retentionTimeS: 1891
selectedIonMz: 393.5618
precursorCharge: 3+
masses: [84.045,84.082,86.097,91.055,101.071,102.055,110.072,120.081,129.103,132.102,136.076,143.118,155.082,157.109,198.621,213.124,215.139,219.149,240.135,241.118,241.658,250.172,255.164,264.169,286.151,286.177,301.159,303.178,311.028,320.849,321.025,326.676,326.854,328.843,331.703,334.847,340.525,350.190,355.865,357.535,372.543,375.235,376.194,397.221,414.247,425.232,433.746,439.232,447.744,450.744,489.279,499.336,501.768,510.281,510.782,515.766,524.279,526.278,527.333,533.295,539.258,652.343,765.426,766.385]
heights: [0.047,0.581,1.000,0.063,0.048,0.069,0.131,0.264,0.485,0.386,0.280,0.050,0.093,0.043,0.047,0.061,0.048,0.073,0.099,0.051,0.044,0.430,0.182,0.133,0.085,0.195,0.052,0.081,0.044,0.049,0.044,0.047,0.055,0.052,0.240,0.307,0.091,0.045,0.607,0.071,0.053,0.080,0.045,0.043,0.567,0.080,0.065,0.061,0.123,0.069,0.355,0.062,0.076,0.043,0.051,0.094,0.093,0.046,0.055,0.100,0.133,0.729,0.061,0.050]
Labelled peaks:
132.10	y1 +L
375.24	y3 +RS
489.28	y4 +N
652.34	y5 +Y
326.68	y5++
765.43	y6 +I
286.15	b2 +RE
414.25	b3 +K
527.33	b4 +I
264.17	b4++
397.22	b3-NH3
198.62	b3-H2O++
255.16	b4-H2O++
499.34	a4
84.05	Imm-E-H2O
84.08	Imm-K-NH3
86.10	Imm-L/I
102.06	Imm-E
136.08	Imm-Y
Top candidate: REKIYNRSL, probability 99%
Mods: none; Monoisotopic mass: 1177.6568 Da; Error: +5.8 ppm; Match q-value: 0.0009; Protein's organism: Homo sapiens

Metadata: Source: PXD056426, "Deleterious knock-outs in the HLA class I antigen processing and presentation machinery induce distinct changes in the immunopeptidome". organism=Homo sapiens. Protease: none. Data were collected with HCD fragmentation on Q Exactive HF.